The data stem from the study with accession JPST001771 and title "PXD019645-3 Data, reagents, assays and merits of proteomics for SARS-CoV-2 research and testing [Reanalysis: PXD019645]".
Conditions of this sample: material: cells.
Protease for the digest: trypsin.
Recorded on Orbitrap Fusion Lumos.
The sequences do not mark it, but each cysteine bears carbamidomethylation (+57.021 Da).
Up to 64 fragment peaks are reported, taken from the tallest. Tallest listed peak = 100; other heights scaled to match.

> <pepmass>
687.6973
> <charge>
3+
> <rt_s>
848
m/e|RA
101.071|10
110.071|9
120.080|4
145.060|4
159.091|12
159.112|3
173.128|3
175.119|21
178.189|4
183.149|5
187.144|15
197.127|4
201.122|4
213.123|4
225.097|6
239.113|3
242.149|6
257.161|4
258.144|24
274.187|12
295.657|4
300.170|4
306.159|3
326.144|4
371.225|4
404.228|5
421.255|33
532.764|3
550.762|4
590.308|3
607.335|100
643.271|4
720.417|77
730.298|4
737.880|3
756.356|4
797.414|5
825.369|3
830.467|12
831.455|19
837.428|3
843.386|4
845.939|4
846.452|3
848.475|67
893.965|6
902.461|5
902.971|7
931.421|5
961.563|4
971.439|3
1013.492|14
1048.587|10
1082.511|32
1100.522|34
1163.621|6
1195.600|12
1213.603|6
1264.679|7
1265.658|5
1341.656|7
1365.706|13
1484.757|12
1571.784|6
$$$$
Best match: SGLLTSHTTDSLQLWFVR
Chance of being right: 99%
Chemical formula: C93H145N25O28 | Theoretical neutral mass: 2060.0691 Da | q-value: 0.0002 | Observed mass: 2060.070 Da | Order not shown by the fragments: S1-G2, T5-H7
Assigned peaks: 101.071 is imm(Q) | 110.071 is imm(H) | 120.080 is imm(F) | 145.060 is b2 | 159.091 is imm(W) | 173.128 is int(SL-CO) | 175.119 is y1 | 201.122 is int(SL) | 225.097 is int(SH) | 239.113 is int(HT) | 242.149 is int(LQ) | 257.161 is y2-NH3 | 258.144 is b3 | 274.187 is y2 | 295.657 is y4-NH3 2+ | 300.170 is int(LW) | 326.144 is int(TSH) | 371.225 is b4 | 404.228 is y3-NH3 | 421.255 is y3 | 550.762 is b11 2+ | 590.308 is y4-NH3 | 607.335 is y4 | 720.417 is y5 | 797.414 is b8 | 831.455 is y6-NH3 | 837.428 is y14-NH3 2+ | 845.939 is y14 2+ | 848.475 is y6 | 893.965 is y15-NH3 2+ | 902.461 is y15 2+ | 902.971 is y15 2+ M+1 | 961.563 is y7 | 1013.492 is b10 | 1048.587 is y8 | 1082.511 is b11-H2O | 1100.522 is b11 | 1163.621 is y9 | 1195.600 is b12-H2O | 1213.603 is b12 | 1264.679 is y10 | 1341.656 is b13 | 1365.706 is y11 | 1484.757 is y12-H2O | 1571.784 is y13-H2O